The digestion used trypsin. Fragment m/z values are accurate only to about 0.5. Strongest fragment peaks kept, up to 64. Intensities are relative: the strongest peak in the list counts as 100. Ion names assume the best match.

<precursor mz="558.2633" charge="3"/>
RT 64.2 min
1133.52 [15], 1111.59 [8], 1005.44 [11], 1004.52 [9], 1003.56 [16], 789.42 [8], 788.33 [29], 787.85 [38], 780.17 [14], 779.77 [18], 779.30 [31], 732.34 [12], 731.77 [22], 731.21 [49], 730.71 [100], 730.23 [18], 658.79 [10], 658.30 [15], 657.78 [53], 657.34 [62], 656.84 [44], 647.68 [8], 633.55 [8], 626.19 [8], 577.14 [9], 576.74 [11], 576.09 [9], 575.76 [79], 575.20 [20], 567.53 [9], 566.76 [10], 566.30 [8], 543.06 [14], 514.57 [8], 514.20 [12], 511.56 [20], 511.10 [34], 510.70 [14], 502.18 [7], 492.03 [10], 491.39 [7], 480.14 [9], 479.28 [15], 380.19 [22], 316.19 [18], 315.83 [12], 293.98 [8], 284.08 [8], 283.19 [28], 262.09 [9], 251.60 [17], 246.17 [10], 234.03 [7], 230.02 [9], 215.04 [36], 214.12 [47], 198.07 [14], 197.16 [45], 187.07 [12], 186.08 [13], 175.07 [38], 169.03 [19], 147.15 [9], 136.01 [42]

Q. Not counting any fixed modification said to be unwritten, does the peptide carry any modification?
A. Yes. The peptide carries the following: carbamidomethylation on C7.

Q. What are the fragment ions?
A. 136.01 -> imm Y, 175.07 -> y1, 186.08 -> a2, 197.16 -> b2-NH3, 214.12 -> b2, 246.17 -> y2, 315.83 -> y5²⁺, 380.19 -> y6²⁺, 511.10 -> y8²⁺, 566.30 -> y9-H2O²⁺, 575.76 -> y9²⁺, 656.84 -> y10²⁺, 730.71 -> y11²⁺, 787.85 -> y12²⁺

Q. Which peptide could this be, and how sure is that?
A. VNFYETC[Carbamidomethyl]EERVAR - 99%

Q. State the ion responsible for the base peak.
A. That peak, m/z 730.71, is y11²⁺: the last 11 residues (FYETCEERVAR), charge 2+.

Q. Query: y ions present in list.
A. y1, y2, y5, y6, y8, y9, y10, y11 and y12.

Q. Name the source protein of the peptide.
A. Complement C5 (C5, P06684), residues 709 to 721 (other genes whose proteins hold it: 1).

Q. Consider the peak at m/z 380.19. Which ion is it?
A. m/z 380.19, ion y6²⁺, the last 6 residues (EERVAR), charge 2+.